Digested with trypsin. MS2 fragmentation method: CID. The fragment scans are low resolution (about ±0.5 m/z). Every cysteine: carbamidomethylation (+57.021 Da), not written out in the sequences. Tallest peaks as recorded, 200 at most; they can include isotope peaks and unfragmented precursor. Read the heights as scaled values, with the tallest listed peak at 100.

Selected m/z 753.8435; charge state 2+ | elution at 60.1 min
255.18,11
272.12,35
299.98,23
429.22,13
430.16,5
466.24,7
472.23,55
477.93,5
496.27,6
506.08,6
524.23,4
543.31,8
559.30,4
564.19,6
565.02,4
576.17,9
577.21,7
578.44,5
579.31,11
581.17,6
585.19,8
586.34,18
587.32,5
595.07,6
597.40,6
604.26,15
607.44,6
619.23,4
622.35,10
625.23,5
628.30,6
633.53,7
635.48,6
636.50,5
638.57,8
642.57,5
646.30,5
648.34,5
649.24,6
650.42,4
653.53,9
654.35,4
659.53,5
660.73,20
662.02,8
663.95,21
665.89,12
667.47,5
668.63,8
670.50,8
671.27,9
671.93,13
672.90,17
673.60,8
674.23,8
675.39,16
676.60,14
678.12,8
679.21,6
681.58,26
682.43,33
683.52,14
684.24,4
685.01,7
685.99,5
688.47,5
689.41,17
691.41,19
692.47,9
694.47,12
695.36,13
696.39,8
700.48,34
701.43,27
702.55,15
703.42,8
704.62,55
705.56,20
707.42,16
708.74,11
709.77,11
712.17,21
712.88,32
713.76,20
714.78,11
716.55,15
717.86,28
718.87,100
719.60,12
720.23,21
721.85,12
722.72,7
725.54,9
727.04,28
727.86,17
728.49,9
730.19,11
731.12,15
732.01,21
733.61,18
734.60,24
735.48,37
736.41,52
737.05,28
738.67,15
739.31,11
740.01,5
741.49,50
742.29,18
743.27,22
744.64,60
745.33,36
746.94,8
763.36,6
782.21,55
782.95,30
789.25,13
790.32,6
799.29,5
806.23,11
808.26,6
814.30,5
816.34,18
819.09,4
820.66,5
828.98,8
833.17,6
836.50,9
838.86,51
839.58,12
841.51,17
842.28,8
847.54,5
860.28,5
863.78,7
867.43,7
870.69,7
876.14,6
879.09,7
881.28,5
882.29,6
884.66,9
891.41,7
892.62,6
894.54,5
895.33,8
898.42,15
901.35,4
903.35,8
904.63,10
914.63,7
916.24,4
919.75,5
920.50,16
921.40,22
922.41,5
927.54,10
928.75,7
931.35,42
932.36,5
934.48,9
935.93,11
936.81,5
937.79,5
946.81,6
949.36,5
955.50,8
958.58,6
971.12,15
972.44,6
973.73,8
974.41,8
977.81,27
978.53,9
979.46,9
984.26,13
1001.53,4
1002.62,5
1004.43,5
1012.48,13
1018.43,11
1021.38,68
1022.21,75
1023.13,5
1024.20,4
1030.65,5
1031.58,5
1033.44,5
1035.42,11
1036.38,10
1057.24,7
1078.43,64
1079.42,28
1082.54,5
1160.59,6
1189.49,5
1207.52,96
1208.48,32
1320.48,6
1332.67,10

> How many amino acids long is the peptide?
12 residues.

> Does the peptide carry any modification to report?
No, nothing to report.

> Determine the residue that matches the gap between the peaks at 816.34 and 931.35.
Peak-to-peak difference 115.01; matches aspartate (D), residue mass 115.03.

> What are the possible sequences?
WIEFDDDNPSIR, probability 0.99

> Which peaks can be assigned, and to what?
y4 (472.23); y5 (586.34); y7 (816.34); y8 (931.35); y9 (1078.43); y10 (1207.52); y11 (1320.48); b2 (299.98); b3 (429.22); b4 (576.17); b5 (691.41); b6 (806.23); b7 (921.40); b8 (1035.42); b11 (1332.67); y10-H2O (1189.49); b7-H2O (903.35); b8-NH3 (1018.43); a2 (272.12); precursor-H2O++ (744.64); b3 M+1 (430.16); y5 M+1 (587.32); b5 M+1 (692.47); b7 M+1 (922.41); y8 M+1 (932.36); y9 M+1 (1079.42); y10 M+1 (1208.48)

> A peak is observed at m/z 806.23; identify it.
The peak at m/z 806.23 is the ion b6, which here means the first 6 residues (WIEFDD), charge 1+.